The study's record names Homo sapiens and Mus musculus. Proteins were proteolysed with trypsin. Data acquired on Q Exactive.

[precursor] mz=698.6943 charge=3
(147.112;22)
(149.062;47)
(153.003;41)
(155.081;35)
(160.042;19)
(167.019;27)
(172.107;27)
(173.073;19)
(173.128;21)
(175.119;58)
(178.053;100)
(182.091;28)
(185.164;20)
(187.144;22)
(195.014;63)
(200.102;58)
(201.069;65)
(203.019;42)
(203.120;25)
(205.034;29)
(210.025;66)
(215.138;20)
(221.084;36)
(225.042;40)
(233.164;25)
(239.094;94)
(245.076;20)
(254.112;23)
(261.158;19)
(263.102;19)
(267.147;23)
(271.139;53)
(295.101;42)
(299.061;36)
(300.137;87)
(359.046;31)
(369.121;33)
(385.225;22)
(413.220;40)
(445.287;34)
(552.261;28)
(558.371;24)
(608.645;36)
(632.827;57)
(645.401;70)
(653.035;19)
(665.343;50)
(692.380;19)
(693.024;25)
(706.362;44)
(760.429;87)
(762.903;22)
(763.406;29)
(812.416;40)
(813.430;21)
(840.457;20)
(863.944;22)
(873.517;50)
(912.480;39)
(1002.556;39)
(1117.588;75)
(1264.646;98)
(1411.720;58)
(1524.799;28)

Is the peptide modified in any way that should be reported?
The answer is no.

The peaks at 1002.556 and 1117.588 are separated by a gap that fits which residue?
The gap amounts to 115.032; the matching residue is aspartate (D) at residue mass 115.027.

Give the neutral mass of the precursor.
The calculation (m/z − 1.00728) × 3 returns 2093.061 Da.

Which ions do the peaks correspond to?
y1 +R 175.119, y4 +AKA 445.287, y5 +I 558.371, y6 +S 645.401, y7 +D 760.429, y8 +L 873.517, y9 +E 1002.556, y10 +D 1117.588, y11 +F 1264.646, y11++ 632.827, y12 +F 1411.720, y12++ 706.362, y13 +L 1524.799, y13++ 762.903, y15++ +CV 863.944, y16++ +P 912.480, y16+++ 608.645, b2 +QA 200.102, b3 +A 271.139, b2-H2O 182.091, b3-NH3 254.112, b6-H2O 552.261, b7-H2O 665.343, b8-H2O 812.416, a2 172.107, prec-NH3+++ 693.024, int PC-CO 173.073, int PC 201.069, int LF-CO 233.164, int DE 245.076, int LF 261.158, int FD 263.102, int PCV 300.137, int PCVL 413.220, y13++ isotope 763.406

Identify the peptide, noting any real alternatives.
QAAPCVLFFDELDSIAKAR (0.99)